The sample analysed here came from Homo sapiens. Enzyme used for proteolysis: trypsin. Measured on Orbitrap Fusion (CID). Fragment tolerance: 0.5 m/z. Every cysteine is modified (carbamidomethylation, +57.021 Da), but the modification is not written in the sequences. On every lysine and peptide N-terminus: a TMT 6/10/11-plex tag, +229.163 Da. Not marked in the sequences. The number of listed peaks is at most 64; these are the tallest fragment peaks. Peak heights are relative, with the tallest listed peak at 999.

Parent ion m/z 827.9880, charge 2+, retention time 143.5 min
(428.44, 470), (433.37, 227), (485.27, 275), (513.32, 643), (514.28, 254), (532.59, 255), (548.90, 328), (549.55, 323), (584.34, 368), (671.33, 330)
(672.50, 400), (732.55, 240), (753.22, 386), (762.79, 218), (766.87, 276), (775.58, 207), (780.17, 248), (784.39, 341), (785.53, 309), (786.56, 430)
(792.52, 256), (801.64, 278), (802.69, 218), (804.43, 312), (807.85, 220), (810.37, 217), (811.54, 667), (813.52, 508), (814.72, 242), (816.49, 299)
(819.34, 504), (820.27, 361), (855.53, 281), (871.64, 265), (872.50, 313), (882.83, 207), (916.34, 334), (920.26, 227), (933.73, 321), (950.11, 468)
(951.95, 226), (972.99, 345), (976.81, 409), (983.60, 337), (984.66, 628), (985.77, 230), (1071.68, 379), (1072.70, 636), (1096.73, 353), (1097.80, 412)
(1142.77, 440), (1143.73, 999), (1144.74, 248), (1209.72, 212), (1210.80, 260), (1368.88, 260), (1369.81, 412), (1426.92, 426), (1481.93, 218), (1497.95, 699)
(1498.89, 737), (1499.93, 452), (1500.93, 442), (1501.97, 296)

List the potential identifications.
GPEASLAQLISALR
Confidence: 99%

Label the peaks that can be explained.
a3: 485.27
b3: 513.32
b3 isotope: 514.28
b4: 584.34
b5: 671.33
y6: 672.50
b6: 784.39
precursor-H2O++: 819.34
b7: 855.53
y8: 871.64
b8: 983.60
y9: 984.66
y9 isotope: 985.77
y10: 1071.68
b9: 1096.73
y11: 1142.77
b10: 1209.72
y13: 1368.88

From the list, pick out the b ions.
b3, b4, b5, b6, b7, b8, b9 and b10.

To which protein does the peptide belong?
Tumor necrosis factor receptor superfamily member 21 (TNFRSF21, O75509), residues 470 to 483.

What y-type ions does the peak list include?
y6, y8, y9, y10, y11 and y13.